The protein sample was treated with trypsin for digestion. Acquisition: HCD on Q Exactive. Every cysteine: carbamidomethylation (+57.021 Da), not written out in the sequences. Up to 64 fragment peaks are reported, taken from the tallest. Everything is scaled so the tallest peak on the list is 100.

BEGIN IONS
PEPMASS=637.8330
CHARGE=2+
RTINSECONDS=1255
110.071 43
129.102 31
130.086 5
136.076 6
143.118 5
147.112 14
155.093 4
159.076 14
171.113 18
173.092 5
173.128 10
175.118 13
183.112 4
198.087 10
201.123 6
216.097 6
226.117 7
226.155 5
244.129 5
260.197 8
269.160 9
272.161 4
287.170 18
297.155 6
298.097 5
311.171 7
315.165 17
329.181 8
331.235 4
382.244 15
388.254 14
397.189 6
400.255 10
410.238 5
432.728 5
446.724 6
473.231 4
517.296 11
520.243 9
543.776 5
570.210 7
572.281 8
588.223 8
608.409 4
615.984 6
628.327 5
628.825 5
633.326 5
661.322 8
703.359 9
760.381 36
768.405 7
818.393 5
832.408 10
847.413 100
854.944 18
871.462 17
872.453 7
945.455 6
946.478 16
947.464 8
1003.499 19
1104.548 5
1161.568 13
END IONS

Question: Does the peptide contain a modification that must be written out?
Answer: None.

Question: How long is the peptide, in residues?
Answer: Residues: 14.

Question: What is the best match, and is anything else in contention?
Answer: IGTGVSGGEEGALK
Posterior probability: 99%

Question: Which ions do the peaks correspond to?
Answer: y(9)+ at 847.413 | y(8)+ at 760.381 | y(1)-H2O+ at 129.102 | y(11)+ at 1003.499 | b(2)+ at 171.113 | internal GTGV at 315.165 | y(10)+ at 946.478 | y(4)+ at 388.254 | internal GT at 159.076 | y(1)+ at 147.112 | y(13)+ at 1161.568 | y(5)+ at 517.296 | internal GTG-H2O at 198.087 | y(7)+ at 703.359 | b(4)+ at 329.181 | y(2)+ at 260.197 | y(13)-H2O++ at 572.281 | b(4)-H2O+ at 311.171 | internal GVS-H2O at 226.117 | internal GTG at 216.097 | p-H2O++ at 628.825 | y(1)-NH3+ at 130.086 | y(6)-H2O+ at 628.327 | y(12)-H2O++ at 543.776 | b(5)-H2O+ at 410.238 | a(2)+ at 143.118 | y(12)+ at 1104.548 | internal GVS at 244.129 | y(3)+ at 331.235 | b(3)+ at 272.161

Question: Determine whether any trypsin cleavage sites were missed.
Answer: Count: 0.

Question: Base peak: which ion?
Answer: The ion at m/z 847.413 is y(9)+, corresponding to the last 9 residues (SGGEEGALK), charge 1+.

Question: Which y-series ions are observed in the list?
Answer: y1, y2, y3, y4, y5, y7, y8, y9, y10, y11, y12 and y13.